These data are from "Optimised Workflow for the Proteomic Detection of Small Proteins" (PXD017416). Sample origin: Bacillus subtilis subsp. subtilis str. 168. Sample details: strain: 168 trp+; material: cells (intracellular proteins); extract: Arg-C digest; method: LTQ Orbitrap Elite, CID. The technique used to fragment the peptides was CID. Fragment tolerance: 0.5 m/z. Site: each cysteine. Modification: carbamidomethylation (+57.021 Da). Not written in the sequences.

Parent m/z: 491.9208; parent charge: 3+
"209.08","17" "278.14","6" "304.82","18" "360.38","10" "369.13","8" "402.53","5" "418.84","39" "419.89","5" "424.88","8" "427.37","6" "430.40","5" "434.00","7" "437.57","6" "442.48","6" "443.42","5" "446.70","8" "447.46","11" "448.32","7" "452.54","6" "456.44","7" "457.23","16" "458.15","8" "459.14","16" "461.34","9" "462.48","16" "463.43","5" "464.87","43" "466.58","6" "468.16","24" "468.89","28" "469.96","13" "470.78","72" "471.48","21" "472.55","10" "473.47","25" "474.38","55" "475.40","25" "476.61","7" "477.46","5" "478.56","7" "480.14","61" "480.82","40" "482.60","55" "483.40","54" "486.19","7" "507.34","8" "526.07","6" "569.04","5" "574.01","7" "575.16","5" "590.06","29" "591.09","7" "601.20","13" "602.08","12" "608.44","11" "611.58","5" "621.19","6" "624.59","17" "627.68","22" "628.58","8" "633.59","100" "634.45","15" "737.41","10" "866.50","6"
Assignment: AHSKIAEETGM(ox)KR - confident
Chemical formula: C60H104N20O21S
Monoisotopic mass: 1472.7406 Da
Mass error: +0.0 ppm
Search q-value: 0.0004
Precursor neutral mass: 1472.741 Da
Order not fixed by the main ion series: A1-H2, K4-T9, G10-R13
Fragment ions: {"507.34": "y4", "590.06": "y10²⁺", "633.59": "y11²⁺", "209.08": "b2", "278.14": "b3-H2O", "304.82": "b6²⁺ or y5²⁺", "360.38": "b7-H2O²⁺ or y6-H2O²⁺", "608.44": "b6 or y5", "737.41": "y6 or b7"}